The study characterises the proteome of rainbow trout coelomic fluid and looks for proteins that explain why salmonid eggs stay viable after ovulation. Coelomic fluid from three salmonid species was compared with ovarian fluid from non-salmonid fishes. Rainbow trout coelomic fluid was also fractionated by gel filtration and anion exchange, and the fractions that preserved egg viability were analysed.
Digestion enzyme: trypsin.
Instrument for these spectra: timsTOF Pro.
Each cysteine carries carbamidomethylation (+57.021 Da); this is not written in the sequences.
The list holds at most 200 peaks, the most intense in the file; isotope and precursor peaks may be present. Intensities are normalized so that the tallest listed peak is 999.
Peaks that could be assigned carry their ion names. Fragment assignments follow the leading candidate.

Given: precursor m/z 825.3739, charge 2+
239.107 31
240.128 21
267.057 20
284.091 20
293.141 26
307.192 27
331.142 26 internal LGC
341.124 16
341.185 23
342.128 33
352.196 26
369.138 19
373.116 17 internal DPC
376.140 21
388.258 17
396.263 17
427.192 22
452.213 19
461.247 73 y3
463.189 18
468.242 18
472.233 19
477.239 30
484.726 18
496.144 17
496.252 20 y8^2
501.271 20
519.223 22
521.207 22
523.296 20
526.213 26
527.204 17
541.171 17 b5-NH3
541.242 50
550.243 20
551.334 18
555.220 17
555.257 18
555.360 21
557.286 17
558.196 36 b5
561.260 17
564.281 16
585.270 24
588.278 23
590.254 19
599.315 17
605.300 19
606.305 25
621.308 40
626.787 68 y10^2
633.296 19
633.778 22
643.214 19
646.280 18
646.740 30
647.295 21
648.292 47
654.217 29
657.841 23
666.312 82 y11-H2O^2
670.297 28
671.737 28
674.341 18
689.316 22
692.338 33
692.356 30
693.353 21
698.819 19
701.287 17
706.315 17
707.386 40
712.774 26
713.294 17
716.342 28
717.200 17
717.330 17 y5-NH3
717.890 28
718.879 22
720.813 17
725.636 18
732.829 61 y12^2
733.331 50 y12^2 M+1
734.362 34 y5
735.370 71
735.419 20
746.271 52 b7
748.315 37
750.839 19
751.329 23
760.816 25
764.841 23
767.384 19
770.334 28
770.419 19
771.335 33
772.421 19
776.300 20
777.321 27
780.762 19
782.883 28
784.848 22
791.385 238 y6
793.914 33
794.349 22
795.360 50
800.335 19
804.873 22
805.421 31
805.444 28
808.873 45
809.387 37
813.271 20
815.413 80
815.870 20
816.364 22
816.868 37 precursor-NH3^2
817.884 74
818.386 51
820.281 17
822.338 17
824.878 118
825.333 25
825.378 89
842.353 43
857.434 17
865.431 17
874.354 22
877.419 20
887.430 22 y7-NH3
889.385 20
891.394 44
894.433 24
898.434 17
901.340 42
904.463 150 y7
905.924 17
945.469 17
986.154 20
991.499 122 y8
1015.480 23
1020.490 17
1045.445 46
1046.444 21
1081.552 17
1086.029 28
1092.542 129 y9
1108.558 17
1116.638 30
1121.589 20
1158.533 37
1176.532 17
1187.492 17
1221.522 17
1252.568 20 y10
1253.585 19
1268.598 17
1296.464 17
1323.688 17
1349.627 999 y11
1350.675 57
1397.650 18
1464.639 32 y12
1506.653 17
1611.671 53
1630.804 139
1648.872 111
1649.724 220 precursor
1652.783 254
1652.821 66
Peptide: NADPCTSLGCLWQK - 0.99
Formula: C69H108N20O23S2; Bond coverage: 9 of 13; Neutral mass: 1648.733 Da